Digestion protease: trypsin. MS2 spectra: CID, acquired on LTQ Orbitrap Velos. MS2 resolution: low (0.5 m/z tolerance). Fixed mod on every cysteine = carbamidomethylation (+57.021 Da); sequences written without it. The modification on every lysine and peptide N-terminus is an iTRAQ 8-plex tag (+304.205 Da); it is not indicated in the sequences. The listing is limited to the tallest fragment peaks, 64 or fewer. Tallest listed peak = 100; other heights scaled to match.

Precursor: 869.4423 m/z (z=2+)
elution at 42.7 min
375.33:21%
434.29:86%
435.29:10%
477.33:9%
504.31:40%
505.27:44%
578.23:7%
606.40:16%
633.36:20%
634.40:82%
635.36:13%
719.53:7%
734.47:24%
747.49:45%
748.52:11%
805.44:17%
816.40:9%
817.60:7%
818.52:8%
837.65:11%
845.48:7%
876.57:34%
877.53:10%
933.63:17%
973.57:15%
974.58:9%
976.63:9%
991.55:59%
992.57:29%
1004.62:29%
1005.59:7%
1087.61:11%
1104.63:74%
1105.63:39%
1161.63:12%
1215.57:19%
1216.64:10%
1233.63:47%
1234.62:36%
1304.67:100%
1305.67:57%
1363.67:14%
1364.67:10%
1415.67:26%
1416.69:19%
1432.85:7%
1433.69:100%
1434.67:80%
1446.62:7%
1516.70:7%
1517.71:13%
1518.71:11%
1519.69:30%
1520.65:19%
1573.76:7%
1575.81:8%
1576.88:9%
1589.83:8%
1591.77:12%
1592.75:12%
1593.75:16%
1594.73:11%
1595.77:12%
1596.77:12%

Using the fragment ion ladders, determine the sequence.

Precursor (2+) at m/z 869.4423: neutral mass 1736.870 Da.

y series, read from the C-terminus, beginning at water plus a proton (19.018):
y ion 375.33: +356.31 = an open gap
y ion 504.31: +128.98 = E
y ion 633.36: +129.05 = E
y ion 734.47: +101.11 = T
y ion 805.44: +70.97 = A
y ion 991.55: +186.11 = a gap that may be W, or A + D, or E + G, or S + V (this step gives no order)
y ion 1104.63: +113.08 = L/I
y ion 1233.63: +129.00 = E
y ion 1304.67: +71.04 = A
Intact peptide (MH+) less the final y ion: 433.21 = E with the terminal +304.21

With a proton (1.007) as the starting point, the b ladder from the N-terminus reads:
b1 434.29: +433.28 = E with the terminal +304.21
b2 505.27: +70.98 = A
b3 634.40: +129.13 = E
b4 747.49: +113.09 = L/I
b5 876.57: +129.08 = E
b6 933.63: +57.06 = G
b7 1004.62: +70.99 = A
b ion 1363.67: +359.05 = an open gap
Between the last b ion and the whole peptide (MH+ - H2O): 356.20 = an open gap

Reading, N- to C-terminus: EAELEGATEE<356.31> (unresolved stretches are given as masses). Read L as L or I.

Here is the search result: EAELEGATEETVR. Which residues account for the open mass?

356.31: TVR, 356.217 by calculation
Total: 1736.874 Da calculated, 1736.870 Da from the precursor.

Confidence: 0.99
Fragment assignments:
1304.67  y12
434.29  b1
634.40  b3
1104.63  y10
991.55  y9
1305.67  y12 isotope
1233.63  y11
747.49  b4
505.27  b2
504.31  y4
876.57  b5
992.57  y9 isotope
1004.62  b7
734.47  y6
375.33  y3
633.36  y5
1215.57  y11-H2O
933.63  b6
805.44  y7
606.40  a3
973.57  y9-H2O
1363.67  b10
635.36  b3 isotope
748.52  b4 isotope
1087.61  b8-H2O or y10-NH3
435.29  b1 isotope
1364.67  b10 isotope
877.53  b5 isotope
976.63  a7
974.58  y9-H2O isotope
477.33  a2
1005.59  b7 isotope
845.48  y8-NH3
1446.62  b11-H2O
719.53  a4